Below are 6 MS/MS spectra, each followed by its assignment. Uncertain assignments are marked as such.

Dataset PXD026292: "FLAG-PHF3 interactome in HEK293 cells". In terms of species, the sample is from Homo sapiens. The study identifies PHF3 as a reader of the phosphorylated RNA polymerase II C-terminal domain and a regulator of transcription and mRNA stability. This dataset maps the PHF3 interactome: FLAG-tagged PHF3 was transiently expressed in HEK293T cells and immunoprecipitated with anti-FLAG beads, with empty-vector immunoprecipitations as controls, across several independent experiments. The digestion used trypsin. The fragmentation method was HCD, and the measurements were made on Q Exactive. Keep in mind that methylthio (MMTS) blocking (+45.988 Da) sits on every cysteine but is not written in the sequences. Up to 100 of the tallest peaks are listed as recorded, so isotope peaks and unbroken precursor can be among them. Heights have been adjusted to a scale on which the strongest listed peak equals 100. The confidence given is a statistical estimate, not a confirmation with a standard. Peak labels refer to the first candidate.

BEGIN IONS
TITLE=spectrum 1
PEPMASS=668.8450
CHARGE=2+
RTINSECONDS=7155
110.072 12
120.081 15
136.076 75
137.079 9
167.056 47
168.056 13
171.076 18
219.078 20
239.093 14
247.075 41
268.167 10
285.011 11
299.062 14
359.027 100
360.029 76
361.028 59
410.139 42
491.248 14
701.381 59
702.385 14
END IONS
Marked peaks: y5 = 491.248; y7 +PL = 701.381; b2 +DM = 247.075; b3 +Y = 410.139; a2 = 219.078; internal PLG = 268.167; Y immonium = 136.076; Y immonium+i = 137.079; y7+i = 702.385
Top candidate: DMYLIPLGATDK
Est. probability: 90%
Not ruled out: nothing close
Modifications: none | Calculated mass: 1335.6744 Da | Bonds covered: 4 of 11 | Source protein: PHD finger protein 3 (PHF3, Q92576) | Organism: Homo sapiens | Neutral mass: 1335.675 Da | Order not fixed by the main ion series: D1-M2, P6-L7, G8-K12

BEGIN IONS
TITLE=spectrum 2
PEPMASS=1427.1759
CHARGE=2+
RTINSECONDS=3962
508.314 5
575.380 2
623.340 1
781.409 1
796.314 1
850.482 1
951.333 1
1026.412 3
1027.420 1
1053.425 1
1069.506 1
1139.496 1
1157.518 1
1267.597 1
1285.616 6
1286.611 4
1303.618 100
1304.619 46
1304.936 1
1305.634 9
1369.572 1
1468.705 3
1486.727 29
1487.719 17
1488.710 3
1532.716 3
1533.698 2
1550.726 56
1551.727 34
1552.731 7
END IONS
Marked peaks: y12 = 1550.726; b10 = 1303.618; y12-H2O = 1532.716; y12-NH3 = 1533.698; b9-H2O = 1157.518; b10+i = 1304.619; b10+2i = 1305.634; y12+i = 1551.727; y12+2i = 1552.731
Top candidate: IKDM[Oxidation]DLWEQQEEERITTM[Oxidation]QLER
Est. probability: 60%
Not ruled out: nothing close
Neutral mass: 2852.337 Da

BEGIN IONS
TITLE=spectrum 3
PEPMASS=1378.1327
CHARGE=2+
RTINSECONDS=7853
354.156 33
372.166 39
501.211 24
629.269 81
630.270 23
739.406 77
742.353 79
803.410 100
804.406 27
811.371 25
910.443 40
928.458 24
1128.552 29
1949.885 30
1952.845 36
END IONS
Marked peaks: y7 = 803.410; b3 +AYH = 372.166; b4 +E = 501.211; b5 +Q = 629.269; b6 +L = 742.353; b8 +SV = 928.458; b17 = 1952.845; b3-H2O = 354.156; b7-H2O = 811.371; b8-H2O = 910.443; b5+i = 630.270
Top candidate: AYHEQLSVAEITNACFEPANQM[Oxidation]VK
Est. probability: 90%
Not ruled out: nothing close
Modifications: oxidation on M22 | Calculated mass: 2754.2452 Da | Bonds covered: 6 of 23 | Neutral mass: 2754.251 Da | Order not fixed by the main ion series: A1-H3, S7-V8, A9-E17, P18-K24

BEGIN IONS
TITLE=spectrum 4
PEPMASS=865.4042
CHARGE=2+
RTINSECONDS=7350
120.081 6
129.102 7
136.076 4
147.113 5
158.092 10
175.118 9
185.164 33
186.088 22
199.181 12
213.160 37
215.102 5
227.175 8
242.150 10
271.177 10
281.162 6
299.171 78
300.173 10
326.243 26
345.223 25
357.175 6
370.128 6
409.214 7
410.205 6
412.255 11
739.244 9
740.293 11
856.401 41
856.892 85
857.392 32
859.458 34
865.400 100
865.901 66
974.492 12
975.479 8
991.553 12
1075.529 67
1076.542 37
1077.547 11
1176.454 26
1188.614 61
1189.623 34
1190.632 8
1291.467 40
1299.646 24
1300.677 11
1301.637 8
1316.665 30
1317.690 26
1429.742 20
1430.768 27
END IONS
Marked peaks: y1 +K = 147.113; y6 = 740.293; y10 = 1176.454; y11 +D = 1291.467; b2 +VI = 213.160; b3 +L = 326.243; y1-H2O = 129.102; a2 = 185.164; precursor-H2O²⁺ = 856.401; precursor-NH3²⁺ = 856.892; precursor²⁺ = 865.400; Y immonium = 136.076; precursor-NH3²⁺+i = 857.392; precursor²⁺+i = 865.901
Top candidate: VILLDGSEYTCDVEK
Est. probability: 90%
Not ruled out: nothing close
Modifications: only the fixed ones | Calculated mass: 1728.7950 Da | Bonds covered: 6 of 14 | Source protein: Band 4.1-like protein 3 (EPB41L3, Q9Y2J2) | Organism: Homo sapiens | Neutral mass: 1728.794 Da | Order not fixed by the main ion series: V1-I2, G6-Y9, T10-E14

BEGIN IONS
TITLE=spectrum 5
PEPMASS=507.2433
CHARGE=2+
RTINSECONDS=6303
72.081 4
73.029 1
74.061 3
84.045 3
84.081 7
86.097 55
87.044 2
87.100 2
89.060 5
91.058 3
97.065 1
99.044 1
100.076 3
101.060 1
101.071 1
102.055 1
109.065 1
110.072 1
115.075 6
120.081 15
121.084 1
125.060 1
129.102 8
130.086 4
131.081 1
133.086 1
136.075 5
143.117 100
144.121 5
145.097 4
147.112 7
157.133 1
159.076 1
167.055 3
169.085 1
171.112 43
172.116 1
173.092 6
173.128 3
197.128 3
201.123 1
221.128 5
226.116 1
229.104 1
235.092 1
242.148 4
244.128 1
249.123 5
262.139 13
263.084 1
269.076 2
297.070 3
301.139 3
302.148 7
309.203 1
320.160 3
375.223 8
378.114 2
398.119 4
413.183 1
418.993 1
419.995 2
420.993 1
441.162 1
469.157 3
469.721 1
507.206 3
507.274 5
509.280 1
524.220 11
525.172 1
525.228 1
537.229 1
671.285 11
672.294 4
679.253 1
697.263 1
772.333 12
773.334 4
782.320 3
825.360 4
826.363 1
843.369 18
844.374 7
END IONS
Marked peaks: y1 +K = 147.112; y2 +D = 262.139; y3 +L = 375.223; y4 +C = 524.220; y5 +F = 671.285; y6 +T = 772.333; y7 +A = 843.369; b2 +GL = 171.112; b3 +A = 242.148; y1-H2O = 129.102; y1-NH3 = 130.086; y2-H2O = 244.128; y7-H2O = 825.360; y7-H2O²⁺ = 413.183; y8-H2O²⁺ = 469.721; a2 = 143.117; internal AT-CO = 145.097; internal AT = 173.092; internal TF-CO = 221.128; internal TF = 249.123; internal FC-CO = 269.076; internal FC = 297.070; internal ATF-H2O = 302.148; internal ATF = 320.160; internal CLD = 378.114; internal TFC = 398.119; internal ATFC = 469.157; T immonium = 74.061; K-NH3 immonium = 84.081; L/I immonium = 86.097; F immonium = 120.081; L/I immonium+i = 87.100; F immonium+i = 121.084; a2+i = 144.121; b2+i = 172.116; y4+i = 525.228; y5+i = 672.294; y6+i = 773.334; y7-H2O+i = 826.363; y7+i = 844.374
Top candidate: GLATFCLDK
Est. probability: 99%
Not ruled out: nothing close
Modifications: only the fixed ones | Calculated mass: 1012.4722 Da | Bonds covered: 7 of 8 | Neutral mass: 1012.472 Da | Order not fixed by the main ion series: G1-L2

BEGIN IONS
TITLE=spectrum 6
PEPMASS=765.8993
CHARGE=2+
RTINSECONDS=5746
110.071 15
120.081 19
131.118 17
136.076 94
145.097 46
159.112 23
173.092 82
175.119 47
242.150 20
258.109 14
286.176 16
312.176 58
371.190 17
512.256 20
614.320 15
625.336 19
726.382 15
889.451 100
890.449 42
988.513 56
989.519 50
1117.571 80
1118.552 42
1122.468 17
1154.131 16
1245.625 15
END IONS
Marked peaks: y1 +R = 175.119; y2 +H = 312.176; y4 +AE = 512.256; y5 +L = 625.336; y6 +T = 726.382; y7 +Y = 889.451; y8 +V = 988.513; y9 +E = 1117.571; y10 +Q = 1245.625; b2 +TA = 173.092; b3 +L = 286.176; y10-H2O²⁺ = 614.320; a2 = 145.097; internal LQ = 242.150; internal QE = 258.109; internal LQE = 371.190; H immonium = 110.071; Y immonium = 136.076; y7+i = 890.449; y8+i = 989.519
Top candidate: TALQEVYTLAEHR
Est. probability: 99%
Not ruled out: nothing close
Modifications: none | Calculated mass: 1529.7838 Da | Bonds covered: 10 of 12 | Source protein: Importin-8 (IPO8, O15397) | Organism: Homo sapiens | Neutral mass: 1529.784 Da | Order not fixed by the main ion series: T1-A2, A10-E11